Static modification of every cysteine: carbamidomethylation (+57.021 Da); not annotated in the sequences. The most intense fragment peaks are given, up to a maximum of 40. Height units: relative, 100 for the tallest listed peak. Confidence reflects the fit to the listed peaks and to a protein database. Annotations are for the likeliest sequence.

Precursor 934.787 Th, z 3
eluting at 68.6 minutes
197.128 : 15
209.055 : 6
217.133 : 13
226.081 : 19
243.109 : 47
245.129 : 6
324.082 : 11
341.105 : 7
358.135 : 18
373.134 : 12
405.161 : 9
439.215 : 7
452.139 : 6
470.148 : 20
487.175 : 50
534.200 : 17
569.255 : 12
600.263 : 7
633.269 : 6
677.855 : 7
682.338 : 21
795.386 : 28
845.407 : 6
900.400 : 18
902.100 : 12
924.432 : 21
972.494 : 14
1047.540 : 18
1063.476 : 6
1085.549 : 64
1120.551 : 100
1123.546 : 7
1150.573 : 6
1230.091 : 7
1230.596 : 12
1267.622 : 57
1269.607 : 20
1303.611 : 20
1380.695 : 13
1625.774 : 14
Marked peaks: 197.128 (b2+), 633.269 (b5+), 677.855 (y12++), 972.494 (y18++), 1085.549 (y20++), 1230.091 (y22++), 1230.596 (y22++ isotope), 1303.611 (y23++)
Best hit: VPFCEPEGGAEFKPENLGEVLRGDR 0.60; else anything else 0.40
Observed mass: 2801.339 Da
Likely co-fragmented peptide: NQDEIFPVEGGELYEK [z=2] - 243.109 (b2+), 358.135 (b3+), 439.215 (y3+), 487.175 (b4+), 600.263 (b5+), 795.386 (y7+), 924.432 (y8+), 1120.551 (y10+), 1267.622 (y11+), 1380.695 (y12+)

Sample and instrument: The sample under study is from Dreissena polymorpha. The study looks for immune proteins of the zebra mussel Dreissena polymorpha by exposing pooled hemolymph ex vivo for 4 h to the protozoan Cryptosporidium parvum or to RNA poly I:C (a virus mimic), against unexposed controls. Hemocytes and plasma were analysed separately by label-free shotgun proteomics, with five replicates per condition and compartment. Peptides were produced with trypsin as the protease. Acquisition instrument: Q Exactive HF.